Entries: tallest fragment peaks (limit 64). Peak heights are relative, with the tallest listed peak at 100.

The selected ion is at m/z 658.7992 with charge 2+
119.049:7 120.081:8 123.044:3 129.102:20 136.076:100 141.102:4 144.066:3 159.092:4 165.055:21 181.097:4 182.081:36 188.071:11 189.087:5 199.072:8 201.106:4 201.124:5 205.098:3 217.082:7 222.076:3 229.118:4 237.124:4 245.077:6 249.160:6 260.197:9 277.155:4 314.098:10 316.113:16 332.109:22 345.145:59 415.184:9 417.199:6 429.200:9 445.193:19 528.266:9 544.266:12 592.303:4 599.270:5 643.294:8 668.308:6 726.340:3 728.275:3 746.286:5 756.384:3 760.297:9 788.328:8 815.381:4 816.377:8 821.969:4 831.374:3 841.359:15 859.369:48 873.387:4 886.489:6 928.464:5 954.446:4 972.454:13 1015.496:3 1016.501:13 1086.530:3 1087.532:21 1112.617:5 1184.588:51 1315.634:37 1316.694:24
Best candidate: DTDIVDEAIYY
Confidence: secure, 99%
Mods: none | Calculated monoisotopic mass: 1315.5820 Da | Error: +1.4 ppm | Bonds covered: 8 of 10 | Precursor neutral mass: 1315.584 Da | Residues whose order the peaks leave open: D1-T2, D6-E7
Annotated peaks: 182.081 y(1), 345.145 y(2), 217.082 b(2), 332.109 b(3), 445.193 b(4), 544.266 b(5), 788.328 b(7), 859.369 b(8), 972.454 b(9), 199.072 b(2)-H2O, 314.098 b(3)-H2O, 841.359 b(8)-H2O, 954.446 b(9)-H2O, 189.087 a(2), 417.199 a(4), 831.374 a(8), 201.124 int DI-CO, 229.118 int DI, 245.077 int DE, 249.160 int IY-CO, 277.155 int IY, 316.113 int DEA, 415.184 int VDEA, 429.200 int DEAI, 136.076 imm(Y)

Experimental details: Sample origin: Homo sapiens. Experimental condition: material: primary tumor tissue (colon); clinical group: colorectal adenocarcinoma; extract: HLA class I peptides (W6/32 immunoprecipitation). No protease digestion was performed before the peptides were measured. What were the spectra measured on? Orbitrap Ascend.